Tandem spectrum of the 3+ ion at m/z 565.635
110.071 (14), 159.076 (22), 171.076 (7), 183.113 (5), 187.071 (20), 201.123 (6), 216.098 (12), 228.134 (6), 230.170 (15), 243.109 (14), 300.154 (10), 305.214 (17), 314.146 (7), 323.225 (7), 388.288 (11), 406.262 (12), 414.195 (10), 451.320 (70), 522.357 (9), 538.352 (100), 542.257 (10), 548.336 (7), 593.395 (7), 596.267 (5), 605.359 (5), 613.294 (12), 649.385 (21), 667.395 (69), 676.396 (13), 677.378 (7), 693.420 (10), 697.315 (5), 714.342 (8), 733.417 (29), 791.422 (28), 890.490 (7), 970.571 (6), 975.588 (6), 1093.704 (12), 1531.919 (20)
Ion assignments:
159.076 → a2+
187.071 → b2+
216.098 → int. SQ
228.134 → int. LN
243.109 → int. NQ
300.154 → b3+
305.214 → intact tag
314.146 → int. NQA
414.195 → b4+
451.320 → y1+
538.352 → y2+
542.257 → b5+
596.267 → b6-NH3+
613.294 → b6+
649.385 → y3-H2O+
667.395 → y3+
697.315 → b7-NH3+
714.342 → b7+
Rank 1: DALNQATSQVESK(tmtpro) - high
Formula: C64[13C]7H120N18[15N]2O27 | Theoretical neutral mass: 1693.8807 Da | Share of listed intensity explained: 63% | Backbone bonds with an ion: 9 of 12 | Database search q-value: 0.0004 | Protein: Ribosome-binding protein 1 (Rrbp1, F1M853) | Position in protein: 857-869 | Taxon: Rattus norvegicus | Residues the ladder does not order: D1-A2, S8-V10

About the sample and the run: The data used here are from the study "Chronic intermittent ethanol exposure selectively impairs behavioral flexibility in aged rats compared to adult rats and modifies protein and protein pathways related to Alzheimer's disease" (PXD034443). The specimen is from Rattus norvegicus. Recorded for this sample: material: hippocampus; time: young adult (8 weeks old at start); tmt mix: ethanol gavage and water gavage rats; fraction: 8. Proteolysis: trypsin. Spectra from Q Exactive HF.